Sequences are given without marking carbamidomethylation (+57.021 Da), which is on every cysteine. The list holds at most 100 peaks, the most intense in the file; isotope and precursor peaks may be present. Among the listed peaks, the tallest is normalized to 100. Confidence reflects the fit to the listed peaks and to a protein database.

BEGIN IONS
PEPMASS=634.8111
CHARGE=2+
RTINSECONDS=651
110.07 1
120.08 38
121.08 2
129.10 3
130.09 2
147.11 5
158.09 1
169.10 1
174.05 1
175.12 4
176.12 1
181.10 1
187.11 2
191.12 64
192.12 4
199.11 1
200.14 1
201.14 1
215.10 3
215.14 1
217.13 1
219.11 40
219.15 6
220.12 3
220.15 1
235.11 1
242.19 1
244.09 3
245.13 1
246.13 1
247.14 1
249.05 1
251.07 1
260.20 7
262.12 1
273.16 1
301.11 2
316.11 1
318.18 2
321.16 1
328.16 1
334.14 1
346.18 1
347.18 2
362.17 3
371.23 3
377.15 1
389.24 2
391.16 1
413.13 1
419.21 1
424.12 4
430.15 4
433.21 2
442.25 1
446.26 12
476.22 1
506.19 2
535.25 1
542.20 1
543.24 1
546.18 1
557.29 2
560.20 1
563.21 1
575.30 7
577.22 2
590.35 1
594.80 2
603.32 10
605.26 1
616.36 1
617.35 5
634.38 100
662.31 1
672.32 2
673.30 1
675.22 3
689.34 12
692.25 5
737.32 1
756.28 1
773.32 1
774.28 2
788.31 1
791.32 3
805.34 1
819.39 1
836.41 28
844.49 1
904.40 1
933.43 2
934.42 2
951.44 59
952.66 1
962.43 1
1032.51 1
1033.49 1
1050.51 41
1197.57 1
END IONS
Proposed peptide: AFVDFNEGEIK
P(correct): 99%
Runners-up: none in contention
Error: -0.6 ppm | Intensity explained: 68% | Bond coverage: 10 of 10 | Measured neutral mass: 1267.608 Da | Order taken from the database: none
Annotated peaks: {"191.12": "a_2", "951.44": "y_8", "1050.51": "y_9", "219.11": "b_2", "120.08": "immonium F", "836.41": "y_7", "689.34": "y_6", "446.26": "y_4", "260.20": "y_2", "575.30": "y_5", "219.15": "int. FV-CO", "147.11": "y_1", "192.12": "a_2 isotope", "430.15": "int. NEGE", "215.10": "int. VD", "220.12": "b_2 isotope", "371.23": "y_3-H2O", "244.09": "int. NE", "129.10": "y_1-H2O", "362.17": "int. FVD", "934.42": "y_8-NH3", "506.19": "int. DFNE", "187.11": "int. VD-CO", "389.24": "y_3", "318.18": "b_3", "130.09": "y_1-NH3", "672.32": "y_6-NH3", "933.43": "y_8-H2O", "121.08": "immonium F isotope", "433.21": "b_4", "557.29": "y_5-H2O", "301.11": "int. NEG", "377.15": "int. DFN", "262.12": "int. FN", "247.14": "int. FV", "1033.49": "y_9-NH3", "316.11": "int. EGE", "819.39": "y_7-NH3", "1032.51": "y_9-H2O", "391.16": "int. FNE", "476.22": "int. VDFN", "1197.57": "y_10", "220.15": "int. FV-CO isotope", "242.19": "y_2-H2O"}

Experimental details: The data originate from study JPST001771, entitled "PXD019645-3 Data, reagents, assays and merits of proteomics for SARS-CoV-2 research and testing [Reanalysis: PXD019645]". Sample details: material: cells. Digested with trypsin. The peptides were measured on Orbitrap Fusion Lumos.